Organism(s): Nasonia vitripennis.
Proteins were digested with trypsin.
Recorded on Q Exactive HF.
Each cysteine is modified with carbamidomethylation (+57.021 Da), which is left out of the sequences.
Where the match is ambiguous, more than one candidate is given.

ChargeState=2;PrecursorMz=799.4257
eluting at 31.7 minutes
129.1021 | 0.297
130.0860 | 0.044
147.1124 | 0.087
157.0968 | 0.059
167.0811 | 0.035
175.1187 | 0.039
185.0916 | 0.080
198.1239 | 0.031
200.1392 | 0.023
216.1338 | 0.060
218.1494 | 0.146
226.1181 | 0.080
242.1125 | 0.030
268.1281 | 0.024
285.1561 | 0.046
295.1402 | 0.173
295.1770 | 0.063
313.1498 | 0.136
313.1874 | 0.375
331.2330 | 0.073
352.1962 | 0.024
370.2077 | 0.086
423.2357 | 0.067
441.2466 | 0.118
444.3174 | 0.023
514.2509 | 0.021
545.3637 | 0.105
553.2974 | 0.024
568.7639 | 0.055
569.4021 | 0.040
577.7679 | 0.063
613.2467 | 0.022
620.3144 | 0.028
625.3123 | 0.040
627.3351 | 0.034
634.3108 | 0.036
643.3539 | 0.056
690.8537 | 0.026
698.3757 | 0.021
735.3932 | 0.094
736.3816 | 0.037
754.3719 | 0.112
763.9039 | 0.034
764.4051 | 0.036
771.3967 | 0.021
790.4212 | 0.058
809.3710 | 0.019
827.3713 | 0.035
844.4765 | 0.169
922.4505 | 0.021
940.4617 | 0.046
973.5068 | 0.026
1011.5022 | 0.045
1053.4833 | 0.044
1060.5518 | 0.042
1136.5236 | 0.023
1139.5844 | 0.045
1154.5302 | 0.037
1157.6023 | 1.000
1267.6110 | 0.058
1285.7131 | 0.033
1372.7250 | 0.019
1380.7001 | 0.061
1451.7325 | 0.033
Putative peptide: AGPSKPSEPSDTLLAK - 0.99
Modifications: none; Calculated mass: 1596.8359 Da; Error: +0.6 ppm; Matched intensity: 89%
Fragment ions: y1-H2O 129.1021, y1-NH3 130.0860, y1 147.1124, internal-PS-CO 157.0968, internal-PS-H2O 167.0811, internal-PS 185.0916, a3 198.1239, y2-H2O 200.1392, internal-SK 216.1338, y2 218.1494, b3 226.1181, internal-GPS 242.1125, a4 285.1561, b4-H2O 295.1402, internal-PSK-H2O 295.1770, b4 313.1498, internal-PSK 313.1874, y3 331.2330, internal-GPSK 370.2077, b5-H2O 423.2357, b5 441.2466, y4 444.3174, internal-PSDTL 514.2509, y5 545.3637, b12-H2O 2+ 568.7639, b12 2+ 577.7679, internal-PSEPSD 613.2467, internal-PSDTLL 627.3351, b13 2+ 634.3108, y12 2+ 643.3539, b14 2+ 690.8537, y14 2+ 735.3932, b8 754.3719, y15 2+ 763.9039, y15 2+ isotope 764.4051, precursor-H2O 2+ 790.4212, y8 844.4765, b11 1053.4833, y10 1060.5518, b12-H2O 1136.5236, y11-H2O 1139.5844, b12 1154.5302, y11 1157.6023, b13 1267.6110, y13 1372.7250, b14 1380.7001, b15 1451.7325